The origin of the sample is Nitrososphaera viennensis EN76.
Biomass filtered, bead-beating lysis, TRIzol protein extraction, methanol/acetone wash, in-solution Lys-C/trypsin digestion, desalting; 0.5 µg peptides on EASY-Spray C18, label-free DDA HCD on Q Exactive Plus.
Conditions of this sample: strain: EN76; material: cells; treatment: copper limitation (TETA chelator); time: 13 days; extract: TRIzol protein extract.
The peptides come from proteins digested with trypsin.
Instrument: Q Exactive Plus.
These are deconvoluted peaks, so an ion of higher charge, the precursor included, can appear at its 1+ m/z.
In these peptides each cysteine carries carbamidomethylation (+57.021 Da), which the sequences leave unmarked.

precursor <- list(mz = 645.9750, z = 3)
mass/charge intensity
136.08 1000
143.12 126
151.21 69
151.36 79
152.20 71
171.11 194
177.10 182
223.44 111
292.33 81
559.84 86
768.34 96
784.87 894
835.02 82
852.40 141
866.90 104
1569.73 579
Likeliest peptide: LGGSTADKAGFREYDYVS
Confidence in the match: 0.60
Next best: other, probability 0.40
Fragment ions: [(136.08, "imm(Y)"), (784.87, "b15++"), (171.11, "b2+"), (143.12, "a2+")]